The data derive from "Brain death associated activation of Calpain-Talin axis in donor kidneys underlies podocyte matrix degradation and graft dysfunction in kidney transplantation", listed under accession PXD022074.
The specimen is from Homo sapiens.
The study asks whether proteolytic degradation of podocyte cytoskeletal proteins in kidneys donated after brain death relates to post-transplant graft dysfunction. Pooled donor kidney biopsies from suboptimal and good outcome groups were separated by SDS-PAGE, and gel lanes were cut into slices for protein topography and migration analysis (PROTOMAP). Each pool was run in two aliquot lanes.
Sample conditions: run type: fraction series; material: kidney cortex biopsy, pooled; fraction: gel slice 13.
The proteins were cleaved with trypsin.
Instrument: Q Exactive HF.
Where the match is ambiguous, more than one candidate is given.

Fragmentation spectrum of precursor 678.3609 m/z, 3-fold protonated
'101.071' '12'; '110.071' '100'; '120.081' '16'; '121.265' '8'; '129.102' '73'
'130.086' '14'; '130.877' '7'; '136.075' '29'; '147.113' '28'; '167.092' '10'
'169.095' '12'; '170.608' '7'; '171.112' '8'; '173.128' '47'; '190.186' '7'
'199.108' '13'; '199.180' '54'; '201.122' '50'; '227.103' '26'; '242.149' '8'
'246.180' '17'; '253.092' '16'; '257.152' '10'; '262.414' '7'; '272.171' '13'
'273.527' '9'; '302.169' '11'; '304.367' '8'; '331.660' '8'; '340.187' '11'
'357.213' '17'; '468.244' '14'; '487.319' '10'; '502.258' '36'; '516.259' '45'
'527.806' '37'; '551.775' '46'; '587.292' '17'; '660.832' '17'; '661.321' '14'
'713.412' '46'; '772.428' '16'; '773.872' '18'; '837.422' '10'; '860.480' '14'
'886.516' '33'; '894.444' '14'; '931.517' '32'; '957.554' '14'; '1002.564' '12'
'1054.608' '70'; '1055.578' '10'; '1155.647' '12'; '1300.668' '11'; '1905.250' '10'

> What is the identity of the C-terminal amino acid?
K, lysine.

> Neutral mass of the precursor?
M = (m/z − 1.00728) × 3 = 2032.061 Da.

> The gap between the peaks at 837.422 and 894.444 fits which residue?
Measured gap 57.022 versus residue mass 57.021: a match to glycine (G).

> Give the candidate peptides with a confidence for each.
LIDHMVQGHAAFPELQVK (confidence 0.99)

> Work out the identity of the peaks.
immonium H 110.07
y1-H2O 129.10
a2 199.18
b10++ 551.78
y6 713.41
b9++ 516.26
y8 931.52
y1 147.11
internal PE 227.10
b14++ 773.87
b11++ 587.29
y6++ 357.21
b12++ 660.83
y2 246.18
internal DH 253.09
immonium F 120.08
y7 860.48
b8 894.44
y1-NH3 130.09
internal PELQ 468.24
internal PE-CO 199.11
immonium Q 101.07
y9 1002.56
internal PEL 340.19
y4 487.32
b7 837.42
internal LQ 242.15